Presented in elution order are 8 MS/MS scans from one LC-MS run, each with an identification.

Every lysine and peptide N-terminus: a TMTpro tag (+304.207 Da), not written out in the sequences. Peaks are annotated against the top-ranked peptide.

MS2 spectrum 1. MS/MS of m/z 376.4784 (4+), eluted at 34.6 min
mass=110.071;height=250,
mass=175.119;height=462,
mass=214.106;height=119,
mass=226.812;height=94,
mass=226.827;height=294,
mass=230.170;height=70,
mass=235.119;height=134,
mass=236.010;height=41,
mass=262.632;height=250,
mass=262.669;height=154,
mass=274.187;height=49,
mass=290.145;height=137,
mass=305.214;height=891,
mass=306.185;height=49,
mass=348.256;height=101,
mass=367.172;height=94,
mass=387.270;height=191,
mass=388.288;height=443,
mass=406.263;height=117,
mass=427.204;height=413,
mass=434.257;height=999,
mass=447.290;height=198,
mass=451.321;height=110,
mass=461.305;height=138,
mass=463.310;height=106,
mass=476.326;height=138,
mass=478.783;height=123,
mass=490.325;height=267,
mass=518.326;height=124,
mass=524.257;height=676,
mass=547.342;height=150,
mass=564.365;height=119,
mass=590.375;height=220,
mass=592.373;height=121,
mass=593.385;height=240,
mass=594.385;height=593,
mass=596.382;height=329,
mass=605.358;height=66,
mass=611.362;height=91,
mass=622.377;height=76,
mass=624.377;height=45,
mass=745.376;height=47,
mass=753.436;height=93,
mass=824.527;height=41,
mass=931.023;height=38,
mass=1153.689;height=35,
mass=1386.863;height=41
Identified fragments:
m/z 175.119: y1
m/z 290.145: y2
m/z 427.204: y3
m/z 214.106: y3²⁺
m/z 524.257: y4
m/z 262.632: y4²⁺
m/z 478.783: y5²⁺
m/z 434.257: b1
m/z 547.342: b2
m/z 490.325: b3²⁺
m/z 406.263: a1
m/z 235.119: int PH
m/z 110.071: imm H
m/z 305.214: tag ion
Putative IDs:
#1 ELKPHDR (0.99)
Further peaks fit a co-eluting peptide: AAASHLVR/3 at m/z 376.90, with y2 274.187, y3 387.270, b2 447.290, b3 518.326, b4 605.358, y5 611.362, y7 753.436

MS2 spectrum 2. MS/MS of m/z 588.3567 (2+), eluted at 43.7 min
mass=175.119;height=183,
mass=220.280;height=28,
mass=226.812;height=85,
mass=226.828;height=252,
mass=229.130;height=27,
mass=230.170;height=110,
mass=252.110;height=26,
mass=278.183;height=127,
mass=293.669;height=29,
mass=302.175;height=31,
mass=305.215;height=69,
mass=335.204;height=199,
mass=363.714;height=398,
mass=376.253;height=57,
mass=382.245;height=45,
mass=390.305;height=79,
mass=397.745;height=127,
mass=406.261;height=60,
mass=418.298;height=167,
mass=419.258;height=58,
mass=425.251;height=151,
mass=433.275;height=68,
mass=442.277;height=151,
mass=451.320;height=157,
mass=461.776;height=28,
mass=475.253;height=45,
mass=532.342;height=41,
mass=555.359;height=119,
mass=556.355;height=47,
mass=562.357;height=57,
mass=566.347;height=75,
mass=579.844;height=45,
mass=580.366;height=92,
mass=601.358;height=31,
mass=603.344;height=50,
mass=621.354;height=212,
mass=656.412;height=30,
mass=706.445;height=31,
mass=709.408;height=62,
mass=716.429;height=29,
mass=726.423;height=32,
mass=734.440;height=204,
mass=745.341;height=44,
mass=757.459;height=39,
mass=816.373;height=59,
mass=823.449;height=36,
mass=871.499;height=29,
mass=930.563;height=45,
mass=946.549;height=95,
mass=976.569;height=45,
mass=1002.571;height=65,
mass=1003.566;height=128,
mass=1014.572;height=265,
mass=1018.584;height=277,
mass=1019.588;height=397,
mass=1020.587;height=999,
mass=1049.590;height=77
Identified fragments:
m/z 175.119: y1
m/z 442.277: y4
m/z 555.359: y5
m/z 278.183: y5²⁺
m/z 656.412: y6
m/z 757.459: y7
m/z 419.258: b1
m/z 621.354: b3
m/z 734.440: b4
m/z 930.563: b6
m/z 229.130: y2-NH3
m/z 425.251: y4-NH3
m/z 603.344: b3-H2O
m/z 716.429: b4-H2O
m/z 706.445: a4
m/z 579.844: precursor-NH3²⁺
m/z 305.215: tag ion
Putative IDs:
#1 NTTIPVAR (0.99)

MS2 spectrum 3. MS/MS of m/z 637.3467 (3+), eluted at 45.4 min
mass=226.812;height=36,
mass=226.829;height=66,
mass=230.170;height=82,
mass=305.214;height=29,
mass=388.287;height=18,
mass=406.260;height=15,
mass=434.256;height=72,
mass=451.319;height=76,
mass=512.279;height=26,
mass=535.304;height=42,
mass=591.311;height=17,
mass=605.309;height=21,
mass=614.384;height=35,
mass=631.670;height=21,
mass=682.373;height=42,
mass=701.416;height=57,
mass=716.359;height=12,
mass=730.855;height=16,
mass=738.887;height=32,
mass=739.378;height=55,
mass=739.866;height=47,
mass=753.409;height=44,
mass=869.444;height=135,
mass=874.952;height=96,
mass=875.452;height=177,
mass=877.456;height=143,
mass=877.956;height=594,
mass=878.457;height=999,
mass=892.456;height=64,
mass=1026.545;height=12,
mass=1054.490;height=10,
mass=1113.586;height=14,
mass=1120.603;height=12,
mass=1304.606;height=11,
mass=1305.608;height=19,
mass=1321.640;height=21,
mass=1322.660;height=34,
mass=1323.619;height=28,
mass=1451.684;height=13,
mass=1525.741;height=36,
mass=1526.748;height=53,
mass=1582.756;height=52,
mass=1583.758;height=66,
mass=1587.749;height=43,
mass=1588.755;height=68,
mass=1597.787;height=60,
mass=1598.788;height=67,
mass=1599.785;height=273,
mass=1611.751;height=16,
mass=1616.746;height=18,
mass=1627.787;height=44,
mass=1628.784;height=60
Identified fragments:
m/z 451.319: y1
m/z 614.384: y2
m/z 701.416: y3
m/z 738.887: y10²⁺
m/z 434.256: b1
m/z 535.304: b2
m/z 682.373: b3
m/z 753.409: b4
m/z 512.279: b6²⁺
m/z 605.309: b8²⁺
m/z 1026.545: y6-NH3
m/z 406.260: a1
m/z 631.670: precursor-NH3³⁺
m/z 305.214: tag ion
Putative IDs:
#1 ETFANRGESYK (0.90)

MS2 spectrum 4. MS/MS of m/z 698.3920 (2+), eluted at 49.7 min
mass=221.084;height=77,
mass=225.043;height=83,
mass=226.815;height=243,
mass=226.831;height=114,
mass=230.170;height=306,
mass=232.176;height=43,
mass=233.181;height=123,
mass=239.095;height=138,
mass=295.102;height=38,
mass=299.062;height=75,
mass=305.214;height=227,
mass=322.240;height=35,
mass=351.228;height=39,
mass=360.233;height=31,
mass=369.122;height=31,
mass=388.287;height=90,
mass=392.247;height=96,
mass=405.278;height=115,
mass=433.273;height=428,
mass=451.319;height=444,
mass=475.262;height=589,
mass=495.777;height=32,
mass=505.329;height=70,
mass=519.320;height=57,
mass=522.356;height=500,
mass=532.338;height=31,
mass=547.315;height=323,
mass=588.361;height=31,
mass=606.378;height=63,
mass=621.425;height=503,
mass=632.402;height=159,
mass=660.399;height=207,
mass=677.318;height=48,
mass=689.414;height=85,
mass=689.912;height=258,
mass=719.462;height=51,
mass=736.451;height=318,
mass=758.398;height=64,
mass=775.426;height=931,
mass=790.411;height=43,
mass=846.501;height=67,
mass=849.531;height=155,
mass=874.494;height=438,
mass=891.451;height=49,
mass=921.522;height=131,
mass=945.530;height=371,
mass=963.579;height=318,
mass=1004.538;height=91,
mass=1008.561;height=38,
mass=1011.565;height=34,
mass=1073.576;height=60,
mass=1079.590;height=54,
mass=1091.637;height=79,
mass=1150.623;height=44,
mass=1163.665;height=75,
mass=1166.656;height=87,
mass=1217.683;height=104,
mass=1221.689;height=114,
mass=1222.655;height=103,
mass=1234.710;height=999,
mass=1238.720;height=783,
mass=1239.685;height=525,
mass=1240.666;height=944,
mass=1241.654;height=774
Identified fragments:
m/z 475.262: y5
m/z 677.318: y7
m/z 790.411: y8
m/z 891.451: y9
m/z 1004.538: y10
m/z 392.247: b1
m/z 505.329: b2
m/z 606.378: b3
m/z 719.462: b4
m/z 921.522: b6
m/z 1008.561: b7
m/z 1079.590: b8
m/z 1150.623: b9
m/z 588.361: b3-H2O
m/z 305.214: tag ion
Putative IDs:
#1 SITLSDSAAAR (0.90)
Further peaks fit a co-eluting peptide: QNLDVAK/2 at m/z 698.42, with y1 451.319, y2 522.356, b2 547.315, y3 621.425, b3 660.399, y4 736.451, b4 775.426, y5 849.531, b5 874.494, b6 945.530, y6 963.579

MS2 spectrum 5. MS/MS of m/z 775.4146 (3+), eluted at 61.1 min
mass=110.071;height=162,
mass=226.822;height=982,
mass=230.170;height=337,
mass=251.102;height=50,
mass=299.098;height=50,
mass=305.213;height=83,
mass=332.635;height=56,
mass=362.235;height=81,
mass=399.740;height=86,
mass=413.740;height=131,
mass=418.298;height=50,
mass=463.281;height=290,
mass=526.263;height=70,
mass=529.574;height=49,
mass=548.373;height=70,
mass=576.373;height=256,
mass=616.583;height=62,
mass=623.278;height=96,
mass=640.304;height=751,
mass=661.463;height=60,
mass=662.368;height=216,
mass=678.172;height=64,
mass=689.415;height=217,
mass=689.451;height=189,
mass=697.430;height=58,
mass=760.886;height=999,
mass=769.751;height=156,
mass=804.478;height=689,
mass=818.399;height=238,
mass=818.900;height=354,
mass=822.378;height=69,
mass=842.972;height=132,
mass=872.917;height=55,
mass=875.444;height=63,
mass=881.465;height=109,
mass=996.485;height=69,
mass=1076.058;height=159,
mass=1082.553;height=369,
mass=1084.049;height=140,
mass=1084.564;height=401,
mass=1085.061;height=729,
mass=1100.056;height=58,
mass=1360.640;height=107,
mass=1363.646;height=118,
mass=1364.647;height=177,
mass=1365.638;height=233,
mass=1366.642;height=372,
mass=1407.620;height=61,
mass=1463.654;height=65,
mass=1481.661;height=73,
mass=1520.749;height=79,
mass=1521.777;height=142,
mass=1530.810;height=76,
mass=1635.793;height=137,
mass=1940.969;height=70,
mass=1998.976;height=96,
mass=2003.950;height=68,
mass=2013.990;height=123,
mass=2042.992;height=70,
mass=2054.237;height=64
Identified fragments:
m/z 526.263: y4
m/z 640.304: y5
m/z 760.886: y10²⁺
m/z 1635.793: y11
m/z 818.399: y11²⁺
m/z 362.235: b1
m/z 463.281: b2
m/z 576.373: b3
m/z 689.451: b4
m/z 804.478: b5
m/z 842.972: b10²⁺
m/z 623.278: y5-NH3
m/z 548.373: a3
m/z 305.213: tag ion
m/z 818.900: y11²⁺ iso1
Putative IDs:
#1 GTLIDGKEFDNSYTR (0.99)

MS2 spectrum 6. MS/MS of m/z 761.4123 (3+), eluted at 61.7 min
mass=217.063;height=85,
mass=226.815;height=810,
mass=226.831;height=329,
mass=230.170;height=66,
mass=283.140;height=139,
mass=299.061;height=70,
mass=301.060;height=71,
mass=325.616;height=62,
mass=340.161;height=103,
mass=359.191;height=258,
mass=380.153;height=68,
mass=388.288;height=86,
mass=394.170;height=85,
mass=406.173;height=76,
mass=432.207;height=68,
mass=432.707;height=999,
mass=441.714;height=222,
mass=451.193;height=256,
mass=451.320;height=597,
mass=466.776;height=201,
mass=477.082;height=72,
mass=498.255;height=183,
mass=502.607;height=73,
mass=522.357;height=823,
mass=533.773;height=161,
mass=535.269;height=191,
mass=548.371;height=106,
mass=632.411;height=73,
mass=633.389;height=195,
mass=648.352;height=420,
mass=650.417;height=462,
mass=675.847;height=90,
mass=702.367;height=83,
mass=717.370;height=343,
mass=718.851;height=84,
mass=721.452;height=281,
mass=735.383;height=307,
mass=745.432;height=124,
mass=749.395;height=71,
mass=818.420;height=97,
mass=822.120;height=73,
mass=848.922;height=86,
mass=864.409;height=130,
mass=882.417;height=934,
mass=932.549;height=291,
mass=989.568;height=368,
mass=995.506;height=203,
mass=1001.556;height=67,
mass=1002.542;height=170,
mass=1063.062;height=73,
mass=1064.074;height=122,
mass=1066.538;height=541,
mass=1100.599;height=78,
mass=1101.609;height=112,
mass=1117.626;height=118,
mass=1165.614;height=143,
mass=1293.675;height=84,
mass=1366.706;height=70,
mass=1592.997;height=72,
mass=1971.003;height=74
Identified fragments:
m/z 451.320: y1
m/z 522.357: y2
m/z 650.417: y3
m/z 721.452: y4
m/z 932.549: y6
m/z 466.776: y6²⁺
m/z 989.568: y7
m/z 1117.626: y8
m/z 535.269: b2
m/z 648.352: b3
m/z 735.383: b4
m/z 882.417: b5
m/z 995.506: b6
m/z 1066.538: b7
m/z 1165.614: b8
m/z 1293.675: b9
m/z 633.389: y3-NH3
m/z 1100.599: y8-NH3
m/z 717.370: b4-H2O
m/z 818.420: b5-CH4SO
m/z 864.409: b5-H2O
m/z 1002.542: b7-CH4SO
m/z 1101.609: b8-CH4SO
m/z 283.140: int QGP
m/z 340.161: int GPNA
Putative IDs:
#1 DDLSM(+15.99)IAVQGPNAQAK (0.99)

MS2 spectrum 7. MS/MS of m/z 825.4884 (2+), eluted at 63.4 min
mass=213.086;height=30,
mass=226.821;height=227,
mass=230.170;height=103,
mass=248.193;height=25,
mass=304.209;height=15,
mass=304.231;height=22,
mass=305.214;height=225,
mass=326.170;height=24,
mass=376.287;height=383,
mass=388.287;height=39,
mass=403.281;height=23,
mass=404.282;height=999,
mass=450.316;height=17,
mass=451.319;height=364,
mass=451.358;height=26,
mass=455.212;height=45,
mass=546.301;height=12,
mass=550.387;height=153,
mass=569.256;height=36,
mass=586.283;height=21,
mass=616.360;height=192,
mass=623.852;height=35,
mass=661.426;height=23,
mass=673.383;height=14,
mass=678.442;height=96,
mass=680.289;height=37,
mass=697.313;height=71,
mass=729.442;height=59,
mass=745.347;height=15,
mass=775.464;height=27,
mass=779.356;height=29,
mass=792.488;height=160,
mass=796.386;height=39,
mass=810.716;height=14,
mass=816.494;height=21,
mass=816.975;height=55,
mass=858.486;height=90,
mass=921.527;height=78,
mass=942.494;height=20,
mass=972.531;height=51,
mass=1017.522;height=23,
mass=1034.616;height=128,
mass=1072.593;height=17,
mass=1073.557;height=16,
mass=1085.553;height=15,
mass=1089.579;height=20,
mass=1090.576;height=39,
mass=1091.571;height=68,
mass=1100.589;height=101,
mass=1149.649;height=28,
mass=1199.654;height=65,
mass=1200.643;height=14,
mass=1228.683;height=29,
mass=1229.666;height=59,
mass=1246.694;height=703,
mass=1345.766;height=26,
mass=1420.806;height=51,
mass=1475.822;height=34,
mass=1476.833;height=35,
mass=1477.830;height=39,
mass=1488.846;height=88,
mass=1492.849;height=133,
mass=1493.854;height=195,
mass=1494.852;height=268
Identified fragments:
m/z 451.319: y1
m/z 550.387: y2
m/z 678.442: y3
m/z 792.488: y4
m/z 921.527: y5
m/z 1034.616: y6
m/z 1149.649: y7
m/z 1246.694: y8
m/z 623.852: y8²⁺
m/z 404.282: b1
m/z 616.360: b3
m/z 729.442: b4
m/z 858.486: b5
m/z 972.531: b6
m/z 1100.589: b7
m/z 1199.654: b8
m/z 661.426: y3-NH3
m/z 775.464: y4-NH3
m/z 1228.683: y8-H2O
m/z 1229.666: y8-NH3
m/z 376.287: a1
m/z 1072.593: a7
m/z 816.975: precursor-NH3²⁺
m/z 213.086: int PD
m/z 326.170: int PDL
m/z 455.212: int PDLE
m/z 569.256: int PDLEN
m/z 697.313: int PDLENQ
m/z 305.214: tag ion
Putative IDs:
#1 VPDLENQVK (0.99)

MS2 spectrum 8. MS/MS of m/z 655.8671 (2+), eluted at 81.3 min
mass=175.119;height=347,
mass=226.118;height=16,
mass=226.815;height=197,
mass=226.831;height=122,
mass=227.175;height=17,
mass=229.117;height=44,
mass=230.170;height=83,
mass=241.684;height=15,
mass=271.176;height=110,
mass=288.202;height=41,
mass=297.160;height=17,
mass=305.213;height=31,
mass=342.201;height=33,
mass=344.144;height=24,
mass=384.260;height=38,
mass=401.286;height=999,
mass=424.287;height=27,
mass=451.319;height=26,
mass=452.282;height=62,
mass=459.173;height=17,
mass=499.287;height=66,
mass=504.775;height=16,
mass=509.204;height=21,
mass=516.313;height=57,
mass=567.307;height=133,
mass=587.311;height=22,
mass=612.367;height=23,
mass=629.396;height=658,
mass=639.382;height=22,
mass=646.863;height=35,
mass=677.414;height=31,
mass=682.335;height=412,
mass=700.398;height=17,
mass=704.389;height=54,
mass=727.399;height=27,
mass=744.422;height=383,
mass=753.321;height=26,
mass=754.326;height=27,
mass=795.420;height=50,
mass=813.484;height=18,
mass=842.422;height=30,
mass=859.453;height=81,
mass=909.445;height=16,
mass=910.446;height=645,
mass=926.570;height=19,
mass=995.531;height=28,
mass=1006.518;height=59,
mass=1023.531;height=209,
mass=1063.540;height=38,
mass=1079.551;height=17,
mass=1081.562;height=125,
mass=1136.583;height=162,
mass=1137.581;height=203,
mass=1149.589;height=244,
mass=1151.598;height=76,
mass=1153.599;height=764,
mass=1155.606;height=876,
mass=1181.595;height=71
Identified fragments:
m/z 175.119: y1
m/z 288.202: y2
m/z 401.286: y3
m/z 516.313: y4
m/z 629.396: y5
m/z 744.422: y6
m/z 859.453: y7
m/z 452.282: b1
m/z 567.307: b2
m/z 682.335: b3
m/z 795.420: b4
m/z 910.446: b5
m/z 1023.531: b6
m/z 271.176: y2-NH3
m/z 384.260: y3-NH3
m/z 499.287: y4-NH3
m/z 612.367: y5-NH3
m/z 727.399: y6-NH3
m/z 842.422: y7-NH3
m/z 424.287: a1
m/z 995.531: a6
m/z 646.863: precursor-H2O²⁺
m/z 227.175: int LL
m/z 229.117: int DI
m/z 342.201: int IDL
m/z 344.144: int DDI
m/z 459.173: int DDID
m/z 305.213: tag ion
Putative IDs:
#1 FDDIDLLR (0.99)

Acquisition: The sample was digested using trypsin. Data were collected on Orbitrap Fusion Lumos.